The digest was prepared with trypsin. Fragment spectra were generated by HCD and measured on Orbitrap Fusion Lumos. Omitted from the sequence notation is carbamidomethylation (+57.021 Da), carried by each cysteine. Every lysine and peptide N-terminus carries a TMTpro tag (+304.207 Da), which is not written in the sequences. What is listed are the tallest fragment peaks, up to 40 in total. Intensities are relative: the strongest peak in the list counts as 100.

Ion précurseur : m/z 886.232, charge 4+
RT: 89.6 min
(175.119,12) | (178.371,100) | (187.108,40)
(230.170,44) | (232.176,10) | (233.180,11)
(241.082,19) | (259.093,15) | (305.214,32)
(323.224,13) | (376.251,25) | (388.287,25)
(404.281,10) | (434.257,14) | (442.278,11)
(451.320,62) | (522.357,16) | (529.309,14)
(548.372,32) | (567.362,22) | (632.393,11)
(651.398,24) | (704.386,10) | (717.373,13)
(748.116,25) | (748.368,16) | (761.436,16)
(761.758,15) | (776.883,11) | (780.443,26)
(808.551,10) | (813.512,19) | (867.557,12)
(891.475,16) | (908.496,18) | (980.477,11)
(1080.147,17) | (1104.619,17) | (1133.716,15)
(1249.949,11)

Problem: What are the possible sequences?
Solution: AKPLDVKS[Phospho]PEAQT[Phospho]PVQEEAK - very high, 99%

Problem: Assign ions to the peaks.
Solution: cleaved tag at 305.21 | b1 at 376.25 | y1 at 451.32 | y2 at 522.36 | b5²⁺ at 567.36 | y3 at 651.40 | y4 at 780.44 | b2 at 808.55 | b8-H3PO4²⁺ at 867.56 | y5-NH3 at 891.48 | y5 at 908.50 | b12-H3PO4²⁺ at 1080.15 | y7 at 1104.62 | b5 at 1133.72

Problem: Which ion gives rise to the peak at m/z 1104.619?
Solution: You are looking at y7 at m/z 1104.619, which corresponds to the last 7 residues (PVQEEAK), charge 1+.

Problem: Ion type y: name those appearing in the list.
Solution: y1, y2, y3, y4, y5 and y7.

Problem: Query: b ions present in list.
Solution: b1, b2 and b5.